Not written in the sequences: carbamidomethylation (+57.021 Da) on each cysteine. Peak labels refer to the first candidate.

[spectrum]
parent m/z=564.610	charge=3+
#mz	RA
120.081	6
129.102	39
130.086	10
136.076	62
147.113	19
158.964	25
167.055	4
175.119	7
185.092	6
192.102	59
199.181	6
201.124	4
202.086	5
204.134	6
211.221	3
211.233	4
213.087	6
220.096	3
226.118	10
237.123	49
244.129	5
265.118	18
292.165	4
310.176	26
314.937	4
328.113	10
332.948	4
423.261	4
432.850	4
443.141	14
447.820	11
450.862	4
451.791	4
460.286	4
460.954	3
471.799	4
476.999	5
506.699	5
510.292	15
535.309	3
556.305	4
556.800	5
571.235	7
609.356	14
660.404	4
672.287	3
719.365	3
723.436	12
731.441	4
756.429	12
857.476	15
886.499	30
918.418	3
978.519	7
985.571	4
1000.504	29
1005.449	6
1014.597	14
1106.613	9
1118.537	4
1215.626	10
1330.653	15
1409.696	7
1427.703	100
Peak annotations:
147.113  y(1) +K
310.176  y(2) +Y
423.261  y(3) +I
510.292  y(4) +S
609.356  y(5) +V
756.429  y(6) +F
857.476  y(7) +T
985.571  y(8) +K
1215.626  y(10) +DD
1330.653  y(11) +D
1427.703  y(12) +P
265.118  b(2) +YT
129.102  y(1)-H2O
130.086  y(1)-NH3
292.165  y(2)-H2O
1409.696  y(12)-H2O
237.123  a(2)
185.092  int PD-CO
201.124  int SI
213.087  int PD
244.129  int DK
328.113  int PDD
443.141  int PDDD
571.235  int PDDDK
672.287  int PDDDKT
120.081  imm F
136.076  imm Y
Candidate: YTPDDDKTFVSIYK - secure, 99%
Chemical formula: C78H114N16O26
From protein: ABC-type phosphate transport system, periplasmic component (sphX, A0A2K5ATA2)
Residues: 344-357
Measured neutral mass: 1690.808 Da
Order not fixed by the main ion series: Y1-T2

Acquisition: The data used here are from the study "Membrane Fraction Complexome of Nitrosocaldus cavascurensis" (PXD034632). organism=Candidatus Nitrosocaldus cavascurensis. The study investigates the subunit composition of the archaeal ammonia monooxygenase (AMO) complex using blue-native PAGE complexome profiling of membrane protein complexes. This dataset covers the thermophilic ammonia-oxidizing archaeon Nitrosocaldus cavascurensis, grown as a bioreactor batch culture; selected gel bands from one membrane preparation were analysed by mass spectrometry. Digest: trypsin. Spectra from Q Exactive HF. Fragment peaks have been charge-reduced to 1+ wherever their charge could be determined.